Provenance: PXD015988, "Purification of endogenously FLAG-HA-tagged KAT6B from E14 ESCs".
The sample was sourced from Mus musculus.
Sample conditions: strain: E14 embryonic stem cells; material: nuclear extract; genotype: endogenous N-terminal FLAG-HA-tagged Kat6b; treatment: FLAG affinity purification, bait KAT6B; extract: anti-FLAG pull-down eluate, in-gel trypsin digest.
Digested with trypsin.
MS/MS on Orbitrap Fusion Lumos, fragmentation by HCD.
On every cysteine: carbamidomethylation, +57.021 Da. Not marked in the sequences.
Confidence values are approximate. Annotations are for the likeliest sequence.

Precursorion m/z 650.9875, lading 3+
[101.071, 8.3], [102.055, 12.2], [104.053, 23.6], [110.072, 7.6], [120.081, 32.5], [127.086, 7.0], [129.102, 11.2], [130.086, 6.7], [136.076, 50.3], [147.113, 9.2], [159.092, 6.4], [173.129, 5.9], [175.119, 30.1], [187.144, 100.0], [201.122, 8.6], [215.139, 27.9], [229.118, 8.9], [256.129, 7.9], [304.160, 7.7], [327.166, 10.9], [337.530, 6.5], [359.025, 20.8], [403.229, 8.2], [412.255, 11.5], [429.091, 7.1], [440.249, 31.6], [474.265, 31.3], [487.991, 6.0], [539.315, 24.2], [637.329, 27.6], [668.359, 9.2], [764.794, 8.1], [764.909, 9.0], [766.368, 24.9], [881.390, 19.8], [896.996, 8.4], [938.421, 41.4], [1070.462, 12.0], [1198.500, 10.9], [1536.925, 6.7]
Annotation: y1 +R (175.119), y2 +E (304.160), y3 +V (403.229), y4 +A (474.265), y5 +Y (637.329), y6 +E (766.368), y7 +D (881.390), y8 +G (938.421), y10 +EM (1198.500), b2 +TI (215.139), a2 (187.144), int. VE-28 (201.122), int. VE (229.118), int. PGT (256.129), int. PGTA (327.166), int. PGTAL (440.249), int. PGTALV (539.315), Imm-E (102.055), Imm-M (104.053), Imm-Y (136.076)
Assignment: TIPGTALVEMGDEYAVER (prob. 99%)
Modified residues: none | Monoisotopic mass: 1949.9404 Da | Bonds covered: 10 of 17 | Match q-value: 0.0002 | From protein: Heterogeneous nuclear ribonucleoprotein L-like (Hnrnpll, Q921F4) | Residues the ladder does not order: T1-I2, P3-V8, E9-M10